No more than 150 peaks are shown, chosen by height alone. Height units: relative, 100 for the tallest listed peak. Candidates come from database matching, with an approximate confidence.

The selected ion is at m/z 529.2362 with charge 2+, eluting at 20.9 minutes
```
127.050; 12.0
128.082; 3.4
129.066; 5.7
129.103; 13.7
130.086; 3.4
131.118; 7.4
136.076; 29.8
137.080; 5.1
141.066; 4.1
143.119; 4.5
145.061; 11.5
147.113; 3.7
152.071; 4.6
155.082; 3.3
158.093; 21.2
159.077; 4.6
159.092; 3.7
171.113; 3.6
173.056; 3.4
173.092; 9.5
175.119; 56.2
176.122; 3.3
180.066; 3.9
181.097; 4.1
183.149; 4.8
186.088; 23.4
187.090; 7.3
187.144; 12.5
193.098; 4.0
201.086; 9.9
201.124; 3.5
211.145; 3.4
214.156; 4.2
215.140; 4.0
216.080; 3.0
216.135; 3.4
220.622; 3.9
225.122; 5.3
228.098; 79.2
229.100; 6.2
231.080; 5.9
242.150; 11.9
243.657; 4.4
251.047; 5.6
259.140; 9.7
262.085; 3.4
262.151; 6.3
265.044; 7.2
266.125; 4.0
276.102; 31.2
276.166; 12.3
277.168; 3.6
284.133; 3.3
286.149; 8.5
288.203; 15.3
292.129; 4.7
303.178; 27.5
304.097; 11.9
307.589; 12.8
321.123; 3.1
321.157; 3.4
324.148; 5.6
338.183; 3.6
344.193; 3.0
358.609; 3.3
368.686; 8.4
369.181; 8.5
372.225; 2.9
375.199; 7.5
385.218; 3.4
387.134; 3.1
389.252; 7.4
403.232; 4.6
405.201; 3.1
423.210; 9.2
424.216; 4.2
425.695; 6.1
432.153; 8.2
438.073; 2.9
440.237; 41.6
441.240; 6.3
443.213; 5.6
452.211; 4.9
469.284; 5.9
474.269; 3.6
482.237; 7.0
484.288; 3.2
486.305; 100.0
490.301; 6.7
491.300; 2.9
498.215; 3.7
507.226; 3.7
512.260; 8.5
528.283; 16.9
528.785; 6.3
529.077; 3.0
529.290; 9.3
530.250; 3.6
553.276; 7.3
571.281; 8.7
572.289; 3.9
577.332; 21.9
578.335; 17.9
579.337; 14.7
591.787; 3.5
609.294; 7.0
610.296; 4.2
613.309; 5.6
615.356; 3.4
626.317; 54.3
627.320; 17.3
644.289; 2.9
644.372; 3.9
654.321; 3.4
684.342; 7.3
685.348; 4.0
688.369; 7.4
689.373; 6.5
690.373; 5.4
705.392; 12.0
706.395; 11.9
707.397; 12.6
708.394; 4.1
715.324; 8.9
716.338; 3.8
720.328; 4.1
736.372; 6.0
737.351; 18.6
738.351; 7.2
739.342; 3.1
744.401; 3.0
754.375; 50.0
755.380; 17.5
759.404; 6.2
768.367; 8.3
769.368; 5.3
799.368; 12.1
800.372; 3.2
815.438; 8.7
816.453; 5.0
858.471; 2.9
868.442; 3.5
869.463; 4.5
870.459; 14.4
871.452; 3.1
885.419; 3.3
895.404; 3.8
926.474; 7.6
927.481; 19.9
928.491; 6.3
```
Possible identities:
#1 [Carbamidomethyl]-DMQWHQR: 85%
Modifications: carbamidomethylation on the N-terminus; Chemical formula: C44H64N16O13S; Error: +1.8 ppm; Explained intensity: 31%; Bonds covered: 6 of 6; Protein match: Beta-crystallin B2 (CRYBB2, P43320); Species: Homo sapiens; Observed mass: 1056.458 Da
Peak assignments:
* 145.061 = a1
* 158.093 = y1-NH3
* 159.092 = immonium W
* 173.056 = b1
* 175.119 = y1
* 176.122 = y1 isotope
* 276.102 = a2
* 286.149 = y2-NH3
* 303.178 = y2
* 304.097 = b2
* 369.181 = y5-NH3++
* 423.210 = y3-NH3
* 424.216 = y3-NH3 isotope
* 432.153 = b3
* 440.237 = y3
* 441.240 = y3 isotope
* 443.213 = y6++
* 609.294 = y4-NH3
* 610.296 = y4-NH3 isotope
* 626.317 = y4
* 627.320 = y4 isotope
* 737.351 = y5-NH3
* 738.351 = y5-NH3 isotope
* 754.375 = y5
* 755.380 = y5 isotope
* 885.419 = y6

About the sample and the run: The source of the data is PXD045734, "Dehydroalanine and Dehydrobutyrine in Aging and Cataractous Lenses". Biological source: Homo sapiens. The study quantifies dehydroalanine and dehydrobutyrine modifications on human lens proteins as a function of donor age and age-related nuclear cataract. Lenses from donors of different age groups, with or without cataract, were dissected into regions and fractionated by solubility before label-free proteomics. Experimental condition: material: lens fiber cells; extract: urea-insoluble fraction. Protein cleavage by trypsin. Setup: Q Exactive, HCD.